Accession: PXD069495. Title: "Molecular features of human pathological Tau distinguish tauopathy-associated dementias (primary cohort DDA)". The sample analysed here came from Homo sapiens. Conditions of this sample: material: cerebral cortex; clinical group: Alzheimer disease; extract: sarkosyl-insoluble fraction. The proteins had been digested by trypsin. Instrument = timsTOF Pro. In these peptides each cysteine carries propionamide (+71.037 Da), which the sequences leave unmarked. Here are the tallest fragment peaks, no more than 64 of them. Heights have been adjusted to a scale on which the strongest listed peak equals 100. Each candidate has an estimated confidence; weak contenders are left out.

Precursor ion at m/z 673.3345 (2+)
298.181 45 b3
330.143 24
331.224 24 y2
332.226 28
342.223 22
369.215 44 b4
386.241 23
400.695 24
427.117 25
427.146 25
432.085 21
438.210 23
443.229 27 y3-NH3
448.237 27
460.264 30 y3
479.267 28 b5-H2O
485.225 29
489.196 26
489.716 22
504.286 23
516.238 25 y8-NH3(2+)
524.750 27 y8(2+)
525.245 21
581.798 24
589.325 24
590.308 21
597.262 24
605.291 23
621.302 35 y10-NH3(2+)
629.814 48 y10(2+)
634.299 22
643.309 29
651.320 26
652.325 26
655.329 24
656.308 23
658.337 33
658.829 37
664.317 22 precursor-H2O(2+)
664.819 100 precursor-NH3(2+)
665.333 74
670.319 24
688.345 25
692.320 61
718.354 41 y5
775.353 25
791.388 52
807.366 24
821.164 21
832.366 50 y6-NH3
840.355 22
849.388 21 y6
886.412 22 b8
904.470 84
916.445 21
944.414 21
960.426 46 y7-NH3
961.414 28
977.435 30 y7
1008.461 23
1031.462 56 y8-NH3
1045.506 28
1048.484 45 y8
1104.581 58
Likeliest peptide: SPLAQMEEERR
Confidence: firm
Chemical formula: C54H92N18O20S | Precursor error: +6.6 ppm | Backbone bonds with an ion: 7 of 10 | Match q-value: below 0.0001 | Source protein: Septin-7 (SEPTIN7, Q16181) | Residues: 334-344 | Protein's organism: Homo sapiens | Precursor neutral mass: 1344.654 Da